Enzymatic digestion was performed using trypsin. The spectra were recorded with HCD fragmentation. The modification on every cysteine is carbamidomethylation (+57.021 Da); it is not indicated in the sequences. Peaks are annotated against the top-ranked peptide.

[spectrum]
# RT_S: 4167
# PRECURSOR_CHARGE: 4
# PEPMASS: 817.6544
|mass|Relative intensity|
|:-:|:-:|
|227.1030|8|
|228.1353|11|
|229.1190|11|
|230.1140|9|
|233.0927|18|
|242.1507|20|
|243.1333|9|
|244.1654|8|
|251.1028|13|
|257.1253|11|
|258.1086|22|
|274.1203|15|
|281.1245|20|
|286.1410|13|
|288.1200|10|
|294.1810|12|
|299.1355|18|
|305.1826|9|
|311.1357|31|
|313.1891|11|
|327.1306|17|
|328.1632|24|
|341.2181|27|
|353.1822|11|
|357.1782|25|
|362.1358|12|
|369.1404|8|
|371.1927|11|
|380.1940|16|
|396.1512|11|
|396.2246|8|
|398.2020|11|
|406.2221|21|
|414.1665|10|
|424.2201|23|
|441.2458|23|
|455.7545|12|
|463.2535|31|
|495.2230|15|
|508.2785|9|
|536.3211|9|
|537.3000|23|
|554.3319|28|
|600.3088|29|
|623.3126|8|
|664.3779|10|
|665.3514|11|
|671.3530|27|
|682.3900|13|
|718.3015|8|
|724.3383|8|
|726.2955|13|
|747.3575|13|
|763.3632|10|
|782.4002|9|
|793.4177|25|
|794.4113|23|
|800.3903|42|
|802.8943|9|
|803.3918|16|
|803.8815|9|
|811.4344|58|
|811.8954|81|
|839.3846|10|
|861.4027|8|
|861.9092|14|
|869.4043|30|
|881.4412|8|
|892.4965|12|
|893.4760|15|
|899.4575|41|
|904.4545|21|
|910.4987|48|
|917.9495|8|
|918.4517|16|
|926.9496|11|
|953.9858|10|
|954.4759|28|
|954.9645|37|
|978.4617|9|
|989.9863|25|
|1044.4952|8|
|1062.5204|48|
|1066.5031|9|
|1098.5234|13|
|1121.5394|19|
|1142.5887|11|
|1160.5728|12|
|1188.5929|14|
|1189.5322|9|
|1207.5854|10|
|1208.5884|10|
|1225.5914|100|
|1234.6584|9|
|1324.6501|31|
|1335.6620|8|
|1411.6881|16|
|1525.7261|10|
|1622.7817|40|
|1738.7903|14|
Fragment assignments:
y3 +GTK: 305.18
y4 +T: 406.22
y5 +G: 463.25
y6 +H: 600.31
y7 +A: 671.35
y8 +E: 800.39
y9 +V: 899.46
y10 +Y: 1062.52
y11 +Y: 1225.59
y12 +V: 1324.65
y13 +S: 1411.69
y14 +N: 1525.73
y14^2+: 763.36
y15 +P: 1622.78
y15^2+: 811.90
y16^2+ +D: 869.40
y18^2+ +GI: 954.48
y19^2+ +A: 989.99
b3 +QAQ: 328.16
b4 +L: 441.25
b5 +L: 554.33
b6 +Q: 682.39
b7 +E: 811.43
b8 +V: 910.50
y9-H2O: 881.44
y10-H2O: 1044.50
y11-H2O: 1207.59
y15-H2O^2+: 802.89
y15-NH3^2+: 803.39
b3-NH3: 311.14
b4-NH3: 424.22
b5-H2O: 536.32
b5-NH3: 537.30
b6-H2O: 664.38
b6-NH3: 665.35
b7-H2O: 793.42
b7-NH3: 794.41
b8-H2O: 892.50
b8-NH3: 893.48
b10-H2O: 1142.59
int EV: 229.12
int QE-CO: 230.11
int YS-H2O: 233.09
int QL: 242.15
int YS: 251.10
int QE: 258.11
int PNS-H2O: 281.12
int GID: 286.14
int SEA: 288.12
int PNS: 299.14
int AQL: 313.19
int DPN: 327.13
int LQE-H2O: 353.18
int QEV: 357.18
int LQE: 371.19
int PNSV: 398.20
y11-H2O 13C: 1208.59
ID: QAQLLQEVYSEAGIDPNSVYYVEAHGTGTK
Probability correct: 99%
Modified residues: none; Chemical formula: C144H219N37O50; Calculated mass: 3266.5732 Da; Mass error: +4.7 ppm; Observed mass: 3266.588 Da; Order taken from the database: Q1-Q3, Y9-E11, G13-I14, G28-K30